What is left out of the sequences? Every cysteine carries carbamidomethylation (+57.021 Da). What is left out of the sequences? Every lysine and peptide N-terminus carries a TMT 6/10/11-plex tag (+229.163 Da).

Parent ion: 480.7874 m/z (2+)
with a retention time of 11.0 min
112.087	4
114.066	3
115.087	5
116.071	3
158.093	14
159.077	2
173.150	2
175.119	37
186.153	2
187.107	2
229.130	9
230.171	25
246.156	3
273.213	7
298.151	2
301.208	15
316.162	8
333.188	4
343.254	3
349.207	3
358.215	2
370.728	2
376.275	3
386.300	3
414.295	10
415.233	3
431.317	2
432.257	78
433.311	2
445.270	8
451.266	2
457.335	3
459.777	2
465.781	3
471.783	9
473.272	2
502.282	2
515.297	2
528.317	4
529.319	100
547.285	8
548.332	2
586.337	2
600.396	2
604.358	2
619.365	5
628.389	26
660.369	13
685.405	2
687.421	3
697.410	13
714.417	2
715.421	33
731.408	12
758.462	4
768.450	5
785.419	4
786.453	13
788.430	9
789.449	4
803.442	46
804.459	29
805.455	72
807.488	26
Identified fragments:
175.119  y1
246.156  y2
333.188  y3
432.257  y4
547.285  y5
660.369  y6
301.208  b1
414.295  b2
529.319  b3
628.389  b4
715.421  b5
786.453  b6
158.093  y1-NH3
229.130  y2-NH3
316.162  y3-NH3
415.233  y4-NH3
697.410  b5-H2O
768.450  b6-H2O
273.213  a1
386.300  a2
600.396  a4
687.421  a5
758.462  a6
471.783  p-H2O(2+)
159.077  int SA
187.107  int VS
112.087  Imm-R-NH3
230.171  intact tag
Candidates: {"AIDVSAR": "50%", "ALDVSAR": "50%"}
Precursor neutral mass: 959.560 Da

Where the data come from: The origin of the sample is Chlamydomonas reinhardtii. Sample details: material: extracellular vesicles from culture medium. Proteins were digested with trypsin. The fragmentation method was HCD, and the measurements were made on Orbitrap Fusion.